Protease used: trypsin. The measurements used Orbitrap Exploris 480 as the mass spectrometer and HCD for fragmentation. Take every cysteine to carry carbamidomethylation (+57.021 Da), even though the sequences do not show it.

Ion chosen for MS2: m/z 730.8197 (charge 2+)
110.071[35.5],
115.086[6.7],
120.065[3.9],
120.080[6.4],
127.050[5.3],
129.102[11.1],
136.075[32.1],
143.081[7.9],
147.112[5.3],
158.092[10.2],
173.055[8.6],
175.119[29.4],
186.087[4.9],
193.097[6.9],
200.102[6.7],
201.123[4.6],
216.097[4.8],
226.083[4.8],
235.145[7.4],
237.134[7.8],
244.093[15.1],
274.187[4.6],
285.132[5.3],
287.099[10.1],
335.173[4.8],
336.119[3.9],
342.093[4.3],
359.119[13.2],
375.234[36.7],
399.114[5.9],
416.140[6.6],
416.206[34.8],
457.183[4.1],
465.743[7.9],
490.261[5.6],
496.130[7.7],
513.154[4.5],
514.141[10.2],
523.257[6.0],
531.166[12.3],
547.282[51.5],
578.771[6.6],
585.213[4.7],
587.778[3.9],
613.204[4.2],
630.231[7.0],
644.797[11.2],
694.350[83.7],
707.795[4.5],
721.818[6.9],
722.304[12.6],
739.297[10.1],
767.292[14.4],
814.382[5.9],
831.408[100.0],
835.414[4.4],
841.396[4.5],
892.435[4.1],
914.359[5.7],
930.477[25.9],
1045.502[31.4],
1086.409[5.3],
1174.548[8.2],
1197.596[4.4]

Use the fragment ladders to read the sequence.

The precursor appears at m/z 730.8197 with charge 2+; its neutral mass is 1459.625 Da.

The y ions, taken from the C-terminus, build up from water plus a proton (19.018):
y1 175.119: +156.101 = R
y2 274.187: +99.068 = V
y3 375.234: +101.047 = T
y4 490.261: +115.027 = D
y5 547.282: +57.021 = G
y6 694.350: +147.068 = F
y7 831.408: +137.058 = H
y8 930.477: +99.069 = V
y9 1045.502: +115.025 = D
y10 1174.548: +129.046 = E
Last y ion to whole peptide (MH+): 286.08 = a gap (residues unknown)

From the N-terminus, the b series, with one proton (1.007) as its origin:
b2 173.055: +172.048 = a gap (could be D + G, in either order)
b3 287.099: +114.044 = N
b4 416.140: +129.041 = E
b5 531.166: +115.026 = D
b6 630.231: +99.065 = V
b7 767.292: +137.061 = H
b8 914.359: +147.067 = F
b10 1086.409: +172.050 = a gap (could be D + G, in either order)
The whole peptide (MH+ - H2O) lies 356.21 above the last b ion, matching a gap (residues unknown)

Partial sequence: [172.048 Da]NEDVHFGDTVR.

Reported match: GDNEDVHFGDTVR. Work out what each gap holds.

172.048 = GD (calculated 172.048)
The peptide's calculated mass is 1459.633 Da.

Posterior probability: 99%
Peaks accounted for:
110.071 → H immonium
120.080 → F immonium
158.092 → y1-NH3
173.055 → b2
175.119 → y1
201.123 → internal TV
216.097 → internal NE-CO
226.083 → internal NE-H2O
237.134 → internal VH
244.093 → internal NE
274.187 → y2
285.132 → internal HF
287.099 → b3
359.119 → internal DNE
375.234 → y3
399.114 → b4-NH3
416.140 → b4
416.206 → y7++
457.183 → internal HFGD
465.743 → y8++
490.261 → y4
513.154 → b5-H2O
514.141 → b5-NH3
523.257 → y9++
531.166 → b5
547.282 → y5
578.771 → y10-H2O++
587.778 → y10++
613.204 → b6-NH3
630.231 → b6
644.797 → y11++
694.350 → y6
721.818 → precursor-H2O++
722.304 → precursor-NH3++
739.297 → a7
767.292 → b7
814.382 → y7-NH3
831.408 → y7
914.359 → b8
930.477 → y8
1045.502 → y9
1086.409 → b10
1174.548 → y10